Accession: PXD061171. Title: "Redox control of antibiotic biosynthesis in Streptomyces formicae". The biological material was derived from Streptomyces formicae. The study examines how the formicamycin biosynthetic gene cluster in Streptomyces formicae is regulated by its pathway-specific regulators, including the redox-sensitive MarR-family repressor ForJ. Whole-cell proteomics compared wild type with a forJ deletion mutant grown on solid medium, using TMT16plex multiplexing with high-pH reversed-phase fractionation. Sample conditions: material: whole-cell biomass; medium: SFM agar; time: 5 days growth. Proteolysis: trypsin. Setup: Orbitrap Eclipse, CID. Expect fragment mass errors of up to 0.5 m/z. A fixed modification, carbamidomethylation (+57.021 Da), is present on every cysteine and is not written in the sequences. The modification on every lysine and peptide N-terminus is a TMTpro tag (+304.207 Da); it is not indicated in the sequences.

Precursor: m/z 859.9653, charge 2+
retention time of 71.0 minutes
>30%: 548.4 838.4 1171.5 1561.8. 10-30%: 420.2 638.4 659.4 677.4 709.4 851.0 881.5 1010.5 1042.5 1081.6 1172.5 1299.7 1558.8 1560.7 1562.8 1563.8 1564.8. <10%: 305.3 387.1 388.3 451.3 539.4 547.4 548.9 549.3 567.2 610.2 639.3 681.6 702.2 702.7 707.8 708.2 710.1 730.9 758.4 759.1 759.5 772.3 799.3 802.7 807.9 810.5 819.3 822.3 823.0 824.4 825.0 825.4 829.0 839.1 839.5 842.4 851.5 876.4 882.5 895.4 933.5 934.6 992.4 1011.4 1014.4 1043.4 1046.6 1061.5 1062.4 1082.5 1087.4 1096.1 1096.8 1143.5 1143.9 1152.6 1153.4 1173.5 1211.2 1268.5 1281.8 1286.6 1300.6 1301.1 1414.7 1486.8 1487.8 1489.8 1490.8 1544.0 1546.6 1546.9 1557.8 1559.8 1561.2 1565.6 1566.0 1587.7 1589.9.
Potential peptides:
  DFAAEGFEPK - secure
Modified residues: only the fixed ones
Calculated monoisotopic mass: 1717.9172 Da
Mass error: -0.7 ppm
From protein: Serine--tRNA ligase (serS, A0A291QC04)
Organism: Streptomyces formicae
Neutral mass: 1717.916 Da
Residues the ladder does not order: none
Peak annotations:
mz,ion
451.3,y_1 +K
548.4,y_2 +P
677.4,y_3 +E
824.4,y_4 +F
881.5,y_5 +G
1010.5,y_6 +E
1081.6,y_7 +A
1152.6,y_8 +A
1299.7,y_9 +F
420.2,b_1 +D
567.2,b_2 +F
638.4,b_3 +A
709.4,b_4 +A
838.4,b_5 +E
895.4,b_6 +G
1042.5,b_7 +F
1171.5,b_8 +E
1268.5,b_9 +P
659.4,y_3-H2O
992.4,y_6-H2O
1014.4,a_7
1143.5,a_8
851.0,precursor-H2O^2+
639.3,b_3 isotope
882.5,y_5 isotope
1011.4,y_6 isotope
1043.4,b_7 isotope
1082.5,y_7 isotope
1172.5,b_8 isotope
1300.6,y_9 isotope